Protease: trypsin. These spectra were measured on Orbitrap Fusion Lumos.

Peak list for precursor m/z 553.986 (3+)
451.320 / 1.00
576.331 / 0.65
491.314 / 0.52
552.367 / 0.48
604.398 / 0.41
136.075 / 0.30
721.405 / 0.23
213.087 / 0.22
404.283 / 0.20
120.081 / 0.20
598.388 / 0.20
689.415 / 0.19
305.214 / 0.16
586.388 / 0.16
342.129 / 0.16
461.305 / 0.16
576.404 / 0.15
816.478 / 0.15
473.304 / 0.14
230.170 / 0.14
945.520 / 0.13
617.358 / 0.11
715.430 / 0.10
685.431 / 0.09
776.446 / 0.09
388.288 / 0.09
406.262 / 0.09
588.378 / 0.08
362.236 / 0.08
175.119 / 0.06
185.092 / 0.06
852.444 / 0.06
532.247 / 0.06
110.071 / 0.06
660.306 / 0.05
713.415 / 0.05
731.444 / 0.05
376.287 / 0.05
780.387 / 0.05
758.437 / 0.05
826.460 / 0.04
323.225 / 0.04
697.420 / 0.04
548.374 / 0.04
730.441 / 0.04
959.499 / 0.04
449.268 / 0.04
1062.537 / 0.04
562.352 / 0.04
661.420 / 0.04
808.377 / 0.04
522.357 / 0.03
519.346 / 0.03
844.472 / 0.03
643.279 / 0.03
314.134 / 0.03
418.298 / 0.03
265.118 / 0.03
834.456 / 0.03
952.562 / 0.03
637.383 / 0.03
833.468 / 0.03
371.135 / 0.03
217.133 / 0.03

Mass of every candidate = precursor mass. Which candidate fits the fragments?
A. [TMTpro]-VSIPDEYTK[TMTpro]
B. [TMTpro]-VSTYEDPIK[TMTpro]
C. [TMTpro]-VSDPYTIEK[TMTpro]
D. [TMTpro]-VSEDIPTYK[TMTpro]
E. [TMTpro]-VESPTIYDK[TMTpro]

[TMTpro]-VSIPDEYTK[TMTpro], choice A.

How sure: 0.99
Assignments: {"136.075": "imm(Y)", "185.092": "int. PD-CO", "213.087": "int. PD", "265.118": "int. YT", "305.214": "tag ion", "342.129": "int. PDE", "376.287": "a1", "404.283": "b1", "451.320": "y1", "473.304": "b2-H2O", "491.314": "b2", "552.367": "y2", "576.404": "a3", "586.388": "b3-H2O", "604.398": "b3", "697.420": "y3-H2O", "715.430": "y3", "816.478": "b5", "826.460": "y4-H2O", "844.472": "y4", "945.520": "b6", "959.499": "y5"}
Likely also present: [TMTpro]-TISDMFQNQDR/3 at m/z 553.61, with y1 175.119, b2 519.346, y4 532.247, y5 660.306, b4 721.405, b5 852.444